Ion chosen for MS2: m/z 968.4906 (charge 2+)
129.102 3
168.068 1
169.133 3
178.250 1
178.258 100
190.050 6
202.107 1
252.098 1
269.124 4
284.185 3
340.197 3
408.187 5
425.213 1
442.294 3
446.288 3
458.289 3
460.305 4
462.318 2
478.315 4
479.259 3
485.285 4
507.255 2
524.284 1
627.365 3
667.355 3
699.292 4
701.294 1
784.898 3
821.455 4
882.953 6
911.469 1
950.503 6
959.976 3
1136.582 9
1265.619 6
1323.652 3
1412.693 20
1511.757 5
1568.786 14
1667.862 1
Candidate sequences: {"NGPVGVFEWEAFARGTKA": "99%"}
Modifications: none
Monoisotopic mass: 1934.9639 Da
Precursor error: +1.4 ppm
Matched intensity: 37%
Species: Homo sapiens
Observed mass: 1934.967 Da
Assigned peaks:
b(3)-NH3: 252.098
b(3): 269.124
b(5)-NH3: 408.187
b(5): 425.213
b(6)-NH3: 507.255
b(6): 524.284
y(14) 2+: 784.898
y(8): 821.455
y(16) 2+: 882.953
y(17) 2+: 911.469
y(9): 950.503
prec-NH3 2+: 959.976
y(10): 1136.582
y(11): 1265.619
y(12): 1412.693
y(13): 1511.757
y(14): 1568.786
y(15): 1667.862

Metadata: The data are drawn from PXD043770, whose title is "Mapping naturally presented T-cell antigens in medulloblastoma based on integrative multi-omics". The material is from Homo sapiens. Tissue lysed in CHAPS buffer; HLA-I (W6/32) and HLA-II (Tü39/L243) immunoaffinity purification, TFA elution, ultrafiltration; some ZipTip C18 desalted, others direct injection; label-free DDA on Orbitrap Fusion Lumos. Conditions of this sample: material: brain tumor tissue; clinical group: medulloblastoma; extract: HLA class II immunoprecipitation (Tü39 and L243). The analysis was done without digesting the sample with a protease. Mass spectrometer Orbitrap Fusion Lumos, fragmentation HCD.